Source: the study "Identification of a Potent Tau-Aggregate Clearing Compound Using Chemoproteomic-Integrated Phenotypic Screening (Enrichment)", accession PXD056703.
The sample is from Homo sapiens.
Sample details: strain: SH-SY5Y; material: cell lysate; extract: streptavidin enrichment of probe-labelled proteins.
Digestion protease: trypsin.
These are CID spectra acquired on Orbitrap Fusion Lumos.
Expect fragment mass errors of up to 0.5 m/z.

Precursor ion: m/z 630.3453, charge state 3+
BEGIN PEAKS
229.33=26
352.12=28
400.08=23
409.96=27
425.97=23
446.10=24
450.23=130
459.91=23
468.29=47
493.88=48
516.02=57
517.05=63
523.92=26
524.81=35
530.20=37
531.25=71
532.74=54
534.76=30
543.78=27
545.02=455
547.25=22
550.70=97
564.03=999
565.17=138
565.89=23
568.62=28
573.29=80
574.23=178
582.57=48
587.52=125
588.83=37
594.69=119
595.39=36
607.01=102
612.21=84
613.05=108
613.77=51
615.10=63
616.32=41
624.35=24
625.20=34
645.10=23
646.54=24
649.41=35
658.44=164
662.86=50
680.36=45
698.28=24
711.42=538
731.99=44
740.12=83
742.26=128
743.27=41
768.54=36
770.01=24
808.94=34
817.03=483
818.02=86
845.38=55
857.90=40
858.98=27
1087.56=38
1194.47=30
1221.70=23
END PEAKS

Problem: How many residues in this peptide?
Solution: Length: 18 residues.

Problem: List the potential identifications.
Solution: AGAGPGGPPQK(+229.16)PAPSSQR
Assignment confidence: confident, 99%

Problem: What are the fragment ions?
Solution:
b7-H2O: 450.23
b7: 468.29
y14+++: 545.02
b8-H2O: 547.25
y8++: 550.70
y15+++: 564.03
y5: 574.23
y17+++: 607.01
b13++: 658.44
y10++: 662.86
y11++: 711.42
y12++: 740.12
y7: 742.26
y7 isotope: 743.27
y13++: 768.54
y14++: 817.03
y15++: 845.38
b17++: 857.90

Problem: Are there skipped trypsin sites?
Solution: Zero.

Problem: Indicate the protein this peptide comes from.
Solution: U3 small nucleolar RNA-associated protein 18 homolog (UTP18, Q9Y5J1), residues 31 to 48.

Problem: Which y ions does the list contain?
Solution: y5, y7, y8, y10, y11, y12, y13, y14, y15 and y17.

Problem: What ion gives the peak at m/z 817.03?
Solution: m/z 817.03: y14++, the last 14 residues (PGGPPQKPAPSSQR), charge 2+.